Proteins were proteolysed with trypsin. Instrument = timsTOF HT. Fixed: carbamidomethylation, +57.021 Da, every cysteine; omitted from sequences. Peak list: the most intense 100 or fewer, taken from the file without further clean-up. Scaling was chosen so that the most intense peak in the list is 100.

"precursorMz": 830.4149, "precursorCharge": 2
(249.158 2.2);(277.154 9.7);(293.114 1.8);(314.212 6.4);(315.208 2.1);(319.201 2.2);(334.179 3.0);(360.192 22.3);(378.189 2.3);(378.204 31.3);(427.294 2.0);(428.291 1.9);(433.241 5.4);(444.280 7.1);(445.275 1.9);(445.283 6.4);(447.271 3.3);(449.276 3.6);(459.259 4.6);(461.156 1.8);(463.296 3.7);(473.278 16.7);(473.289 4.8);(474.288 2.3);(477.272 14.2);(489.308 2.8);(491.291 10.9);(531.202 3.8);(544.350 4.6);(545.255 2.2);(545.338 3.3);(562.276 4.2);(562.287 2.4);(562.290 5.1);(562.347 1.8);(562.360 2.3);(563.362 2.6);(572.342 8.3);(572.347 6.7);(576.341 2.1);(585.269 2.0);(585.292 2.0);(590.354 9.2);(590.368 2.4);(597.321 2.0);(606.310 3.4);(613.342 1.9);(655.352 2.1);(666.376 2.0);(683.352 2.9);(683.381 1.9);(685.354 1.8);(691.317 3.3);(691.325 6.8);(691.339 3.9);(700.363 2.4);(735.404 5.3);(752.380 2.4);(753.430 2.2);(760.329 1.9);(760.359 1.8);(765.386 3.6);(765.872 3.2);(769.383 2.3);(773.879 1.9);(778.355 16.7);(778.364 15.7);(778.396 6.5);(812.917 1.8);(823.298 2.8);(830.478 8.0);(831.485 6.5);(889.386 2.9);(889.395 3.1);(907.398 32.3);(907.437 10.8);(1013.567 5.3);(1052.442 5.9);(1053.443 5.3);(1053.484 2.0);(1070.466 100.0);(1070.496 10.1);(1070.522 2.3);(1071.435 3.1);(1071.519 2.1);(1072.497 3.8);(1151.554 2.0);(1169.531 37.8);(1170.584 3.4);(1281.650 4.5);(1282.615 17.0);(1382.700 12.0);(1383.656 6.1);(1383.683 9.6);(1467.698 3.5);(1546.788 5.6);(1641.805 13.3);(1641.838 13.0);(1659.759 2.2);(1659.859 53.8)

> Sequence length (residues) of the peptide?
14 residues.

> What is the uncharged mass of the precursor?
1658.815 Da, the result of (m/z minus 1.00728) times 2.

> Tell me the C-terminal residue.
Lysine [K].

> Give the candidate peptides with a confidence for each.
LYTLVYESEENATK 99%

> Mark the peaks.
| m/z | ion |
|---|---|
| 249.158 | a2 |
| 277.154 | b2 |
| 293.114 | int YE |
| 319.201 | y3 |
| 360.192 | b3-H2O |
| 378.204 | b3 |
| 433.241 | y4 |
| 473.278 | b4-H2O |
| 477.272 | int YTLV |
| 491.291 | b4 |
| 545.255 | y5-NH3 |
| 562.287 | y5 |
| 562.360 | a5 |
| 572.342 | b5-H2O |
| 585.269 | y10++ |
| 590.354 | b5 |
| 691.325 | y6 |
| 735.404 | b6-H2O |
| 753.430 | b6 |
| 760.359 | y7-H2O |
| 773.879 | y13++ |
| 778.355 | y7 |
| 889.386 | y8-H2O |
| 907.398 | y8 |
| 1052.442 | y9-H2O |
| 1053.443 | y9-H2O 13C |
| 1070.466 | y9 |
| 1169.531 | y10 |
| 1282.615 | y11 |
| 1383.656 | y12 |